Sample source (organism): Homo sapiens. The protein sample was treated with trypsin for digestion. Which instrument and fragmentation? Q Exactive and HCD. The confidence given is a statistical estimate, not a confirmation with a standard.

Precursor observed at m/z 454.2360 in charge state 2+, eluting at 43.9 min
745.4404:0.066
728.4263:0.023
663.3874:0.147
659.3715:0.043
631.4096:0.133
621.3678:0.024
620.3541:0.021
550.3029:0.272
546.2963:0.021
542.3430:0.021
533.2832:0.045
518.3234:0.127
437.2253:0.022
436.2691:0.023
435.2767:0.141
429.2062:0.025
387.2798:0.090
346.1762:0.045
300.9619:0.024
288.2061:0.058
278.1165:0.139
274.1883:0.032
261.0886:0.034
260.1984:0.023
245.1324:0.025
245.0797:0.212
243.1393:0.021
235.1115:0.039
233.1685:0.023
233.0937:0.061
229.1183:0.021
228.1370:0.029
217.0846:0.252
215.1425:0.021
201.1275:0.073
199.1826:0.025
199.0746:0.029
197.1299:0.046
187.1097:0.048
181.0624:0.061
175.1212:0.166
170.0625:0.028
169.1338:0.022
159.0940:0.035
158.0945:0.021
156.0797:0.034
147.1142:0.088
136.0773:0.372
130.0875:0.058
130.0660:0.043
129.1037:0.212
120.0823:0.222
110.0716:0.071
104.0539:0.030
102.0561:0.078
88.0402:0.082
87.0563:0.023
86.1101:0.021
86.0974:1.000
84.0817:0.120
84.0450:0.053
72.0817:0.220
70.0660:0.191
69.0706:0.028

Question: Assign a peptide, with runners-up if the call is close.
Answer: EDLDFLR
Probability correct: 0.98
Other candidates: none found

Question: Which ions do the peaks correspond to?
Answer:
mz,ion
84.05,imm(E-H2O)
86.10,imm(L/I)
88.04,imm(D)
102.06,a1
120.08,imm(F)
158.09,y1-NH3
175.12,y1
217.08,a2
245.08,b2
288.21,y2
435.28,y3
533.28,y4-NH3
550.30,y4
663.39,y5

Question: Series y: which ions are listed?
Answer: y1, y2, y3, y4 and y5.

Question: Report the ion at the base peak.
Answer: m/z 86.0974 represents imm(L/I), namely the immonium ion of leucine or isoleucine.

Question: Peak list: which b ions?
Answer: b2.

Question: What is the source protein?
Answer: Prefoldin subunit 3 (VBP1, P61758), residues 160 to 166.